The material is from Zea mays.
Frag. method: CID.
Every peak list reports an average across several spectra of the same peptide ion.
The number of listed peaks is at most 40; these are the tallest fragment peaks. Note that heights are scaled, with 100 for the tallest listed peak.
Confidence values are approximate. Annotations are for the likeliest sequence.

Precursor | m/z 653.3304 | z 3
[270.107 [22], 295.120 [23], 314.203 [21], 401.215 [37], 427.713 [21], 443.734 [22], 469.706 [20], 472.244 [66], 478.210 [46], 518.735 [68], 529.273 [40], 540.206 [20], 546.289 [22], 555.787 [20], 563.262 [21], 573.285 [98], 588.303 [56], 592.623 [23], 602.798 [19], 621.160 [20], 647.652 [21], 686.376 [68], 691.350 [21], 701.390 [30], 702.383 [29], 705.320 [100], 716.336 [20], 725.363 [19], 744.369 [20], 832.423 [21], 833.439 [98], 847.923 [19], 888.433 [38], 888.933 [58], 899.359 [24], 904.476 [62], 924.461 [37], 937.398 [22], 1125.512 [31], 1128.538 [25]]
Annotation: 295.120 = b6-NH3^2, 443.734 = y8-H2O^2, 472.244 = y4, 478.210 = b9^2, 518.735 = b10-H2O^2, 563.262 = b11^2, 573.285 = y5, 686.376 = y6, 705.320 = b7, 833.439 = y7, 904.476 = y8, 937.398 = b9-H2O, 1125.512 = b11
Proposed sequence: PHDGQAVYSVAFLTAPER
Estimated probability: 0.90
PTMs: none; Molecular formula: C88H132N24O27; Explained intensity: 50%